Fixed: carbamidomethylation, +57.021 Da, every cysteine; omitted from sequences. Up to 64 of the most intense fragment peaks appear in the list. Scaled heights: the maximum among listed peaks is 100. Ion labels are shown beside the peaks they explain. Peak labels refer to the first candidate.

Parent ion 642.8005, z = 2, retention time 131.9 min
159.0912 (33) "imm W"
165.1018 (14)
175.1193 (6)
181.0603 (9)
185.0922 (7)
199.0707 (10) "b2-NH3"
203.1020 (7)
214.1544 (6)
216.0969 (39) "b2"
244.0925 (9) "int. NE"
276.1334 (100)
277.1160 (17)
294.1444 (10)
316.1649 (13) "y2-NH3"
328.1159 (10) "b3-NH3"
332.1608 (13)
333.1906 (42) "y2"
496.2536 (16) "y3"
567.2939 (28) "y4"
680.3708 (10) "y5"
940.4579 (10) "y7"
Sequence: TNEEMIAYWK
Match probability: 0.99
Mods: none
Calculated mass: 1283.5856 Da
Error: +0.6 ppm
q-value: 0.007

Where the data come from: Conditions of this sample: organism: Trichodesmium; material: colonies of mixed morphology; setting: open ocean surface, subtropical Atlantic; extract: SDS protein extract, tryptic digest. Protein cleavage by trypsin. The peptides were measured on Q Exactive HF.